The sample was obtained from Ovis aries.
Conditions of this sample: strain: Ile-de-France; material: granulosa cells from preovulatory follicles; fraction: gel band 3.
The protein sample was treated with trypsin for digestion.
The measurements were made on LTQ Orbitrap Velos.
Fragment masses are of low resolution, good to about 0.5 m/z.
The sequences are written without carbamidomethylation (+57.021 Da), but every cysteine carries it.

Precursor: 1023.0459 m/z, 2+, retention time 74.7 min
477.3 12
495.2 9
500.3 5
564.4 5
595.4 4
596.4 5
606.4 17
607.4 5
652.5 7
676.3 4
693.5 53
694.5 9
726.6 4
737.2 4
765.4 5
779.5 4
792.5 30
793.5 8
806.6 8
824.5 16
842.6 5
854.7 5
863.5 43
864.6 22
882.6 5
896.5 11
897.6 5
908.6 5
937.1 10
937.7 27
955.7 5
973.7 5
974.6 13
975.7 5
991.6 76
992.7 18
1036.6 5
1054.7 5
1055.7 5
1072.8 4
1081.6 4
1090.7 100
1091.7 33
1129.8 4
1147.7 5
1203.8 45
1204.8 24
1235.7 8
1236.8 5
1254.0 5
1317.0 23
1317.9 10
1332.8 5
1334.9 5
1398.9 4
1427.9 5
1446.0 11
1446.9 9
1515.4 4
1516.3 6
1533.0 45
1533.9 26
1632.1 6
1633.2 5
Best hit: TAGPSVSELIVQAVSSSKER (firm, 99%)
Modifications: none
Monoisotopic mass: 2044.0800 Da
Precursor error: -1.4 ppm
Intensity explained: 81%
Bonds covered: 13 of 19
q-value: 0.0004
Protein match: H1.1 linker histone, cluster member (H1-1, A0AC11D1V3)
Measured neutral mass: 2044.077 Da
Fragment annotation: 1090.7 y10+, 991.6 y9+, 693.5 y6+, 1203.8 y11+, 1533.0 y14+, 863.5 y8+, 1091.7 y10+ iso1, 792.5 y7+, 1533.9 y14+ iso1, 1204.8 y11+ iso1, 1317.0 y12+, 864.6 y8+ iso1, 992.7 y9+ iso1, 606.4 y5+, 824.5 b9-H2O+, 974.6 y9-NH3+, 1446.0 y13+, 937.1 y18++, 1317.9 y12+ iso1, 1446.9 y13+ iso1, 694.5 y6+ iso1, 495.2 b6-H2O+, 793.5 y7+ iso1, 1235.7 b13-H2O+, 1632.1 y15+, 1054.7 b11+, 1633.2 y15+ iso1, 1036.6 b11-H2O+, 1427.9 y13-H2O+, 908.6 y17++, 1334.9 b14-H2O+, 955.7 b10+, 973.7 y9-H2O+, 842.6 b9+, 975.7 y9-NH3+ iso1, 607.4 y5+ iso1, 1072.8 y10-H2O+